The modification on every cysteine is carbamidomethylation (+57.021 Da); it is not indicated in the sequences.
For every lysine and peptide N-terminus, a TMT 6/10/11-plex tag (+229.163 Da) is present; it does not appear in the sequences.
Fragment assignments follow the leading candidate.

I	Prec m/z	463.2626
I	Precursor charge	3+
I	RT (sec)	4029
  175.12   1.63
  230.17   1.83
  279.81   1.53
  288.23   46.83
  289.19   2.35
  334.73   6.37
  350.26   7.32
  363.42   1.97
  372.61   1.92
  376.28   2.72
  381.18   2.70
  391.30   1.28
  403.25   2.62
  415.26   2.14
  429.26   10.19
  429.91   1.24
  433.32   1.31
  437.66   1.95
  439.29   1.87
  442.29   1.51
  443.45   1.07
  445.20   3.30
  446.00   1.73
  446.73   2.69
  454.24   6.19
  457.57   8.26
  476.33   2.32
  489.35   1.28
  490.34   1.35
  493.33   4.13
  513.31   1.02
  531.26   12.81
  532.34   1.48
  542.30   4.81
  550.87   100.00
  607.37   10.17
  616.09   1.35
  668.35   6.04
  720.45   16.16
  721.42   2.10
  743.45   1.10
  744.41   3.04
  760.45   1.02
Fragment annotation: y2 +LR at 288.23 | y3 +D at 403.25 | y4 +Q at 531.26 | y5 +H at 668.35 | y5++ at 334.73 | b2 +VF at 476.33 | b4 +ML at 720.45 | b5++ +H at 429.26 | b6++ +Q at 493.33 | b7++ +D at 550.87 | b3 or b8++ at 607.37 | precursor-H2O+++ at 457.57 | y4 isotope at 532.34 | b4 isotope at 721.42
First choice: VFMLHQDLR
Certainty: secure
Mods: only the fixed ones
Precursor error: +1.1 ppm
Bonds covered: 5 of 8
Neutral mass: 1386.766 Da

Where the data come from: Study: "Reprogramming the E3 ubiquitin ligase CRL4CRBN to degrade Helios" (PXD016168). Sample organism: Homo sapiens. Conditions of this sample: run type: fraction series; strain: Jurkat; material: cells; health: T-cell acute lymphoblastic leukemia cell line; time: 4 hours; tmt channels: vehicle (DMSO) x3, ALV1 1 µM, ALV2 1 µM; fraction: 3. The protease here was trypsin. Instrument: Orbitrap Fusion Lumos; fragmentation: CID. The fragment scans are low resolution (about ±0.5 m/z).